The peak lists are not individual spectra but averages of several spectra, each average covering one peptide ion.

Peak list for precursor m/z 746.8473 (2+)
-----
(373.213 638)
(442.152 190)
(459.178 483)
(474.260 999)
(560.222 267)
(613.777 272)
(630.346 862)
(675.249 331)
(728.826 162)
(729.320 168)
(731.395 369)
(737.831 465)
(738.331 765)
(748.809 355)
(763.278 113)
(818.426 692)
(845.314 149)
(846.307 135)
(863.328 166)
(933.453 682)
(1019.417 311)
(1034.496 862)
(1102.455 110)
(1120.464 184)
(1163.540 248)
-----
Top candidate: TGGNETDSTGVTPTR 99%
Modifications: none | Elemental formula: C58H97N19O27 | Theoretical neutral mass: 1491.6801 Da | Matched intensity: 89% | Bonds covered: 8 of 14 | Order not shown by the fragments: T1-N4, G10-V11, P13-R15
Peak labels: 373.213 y3, 442.152 b5-NH3, 459.178 b5, 474.260 y4, 560.222 b6, 630.346 y6, 675.249 b7, 731.395 y7, 737.831 precursor-H2O^2+, 738.331 precursor-NH3^2+, 818.426 y8, 845.314 b9-H2O, 846.307 b9-NH3, 863.328 b9, 933.453 y9, 1019.417 b11, 1034.496 y10, 1102.455 b12-H2O, 1120.464 b12, 1163.540 y11

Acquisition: In terms of species, the sample is from Zea mays. Fragmented using CID.